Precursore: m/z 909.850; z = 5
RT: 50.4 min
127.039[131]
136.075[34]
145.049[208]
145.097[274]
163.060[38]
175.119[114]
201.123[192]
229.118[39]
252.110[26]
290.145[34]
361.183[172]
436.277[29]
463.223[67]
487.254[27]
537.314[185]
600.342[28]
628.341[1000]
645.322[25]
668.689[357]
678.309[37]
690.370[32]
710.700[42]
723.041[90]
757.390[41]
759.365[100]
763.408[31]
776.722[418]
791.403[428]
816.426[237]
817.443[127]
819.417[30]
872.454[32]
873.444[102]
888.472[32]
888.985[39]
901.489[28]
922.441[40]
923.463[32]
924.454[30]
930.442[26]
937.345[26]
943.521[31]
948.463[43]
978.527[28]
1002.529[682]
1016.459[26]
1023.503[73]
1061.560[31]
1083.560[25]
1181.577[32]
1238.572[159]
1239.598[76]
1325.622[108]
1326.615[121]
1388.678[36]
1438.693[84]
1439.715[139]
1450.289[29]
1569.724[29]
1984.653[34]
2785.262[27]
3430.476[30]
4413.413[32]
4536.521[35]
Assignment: (ac)-GIHETTYNSIMKC(cam)DIDIRKDLYANNVLSGGTTMYPGIADR
Match probability: 90%
Formula: C195H310N54O65S3
Calculated mass: 4544.1774 Da
Interpreted peaks:
127.039[131] (unknown)
136.075[34] (imm Y)
145.049[208] (unknown)
145.097[274] (unknown)
163.060[38] (unknown)
175.119[114] (y1)
201.123[192] (unknown)
229.118[39] (unknown)
252.110[26] (unknown)
290.145[34] (y2)
361.183[172] (y3)
436.277[29] (unknown)
463.223[67] (unknown)
487.254[27] (unknown)
537.314[185] (unknown)
600.342[28] (unknown)
628.341[1000] (y6)
645.322[25] (unknown)
668.689[357] (unknown)
678.309[37] (unknown)
690.370[32] (unknown)
710.700[42] (unknown)
723.041[90] (unknown)
757.390[41] (unknown)
759.365[100] (unknown)
763.408[31] (unknown)
776.722[418] (unknown)
791.403[428] (y7)
816.426[237] (unknown)
817.443[127] (unknown)
819.417[30] (unknown)
872.454[32] (unknown)
873.444[102] (unknown)
888.472[32] (unknown)
888.985[39] (unknown)
901.489[28] (unknown)
922.441[40] (y8)
923.463[32] (unknown)
924.454[30] (unknown)
930.442[26] (unknown)
937.345[26] (unknown)
943.521[31] (unknown)
948.463[43] (unknown)
978.527[28] (unknown)
1002.529[682] (unknown)
1016.459[26] (unknown)
1023.503[73] (y9)
1061.560[31] (unknown)
1083.560[25] (unknown)
1181.577[32] (y11)
1238.572[159] (y12)
1239.598[76] (unknown)
1325.622[108] (y13)
1326.615[121] (y13 iso1)
1388.678[36] (unknown)
1438.693[84] (y14)
1439.715[139] (unknown)
1450.289[29] (unknown)
1569.724[29] (unknown)
1984.653[34] (unknown)
2785.262[27] (unknown)
3430.476[30] (unknown)
4413.413[32] (unknown)
4536.521[35] (unknown)

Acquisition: Sample origin: Homo sapiens. Fragmented by HCD.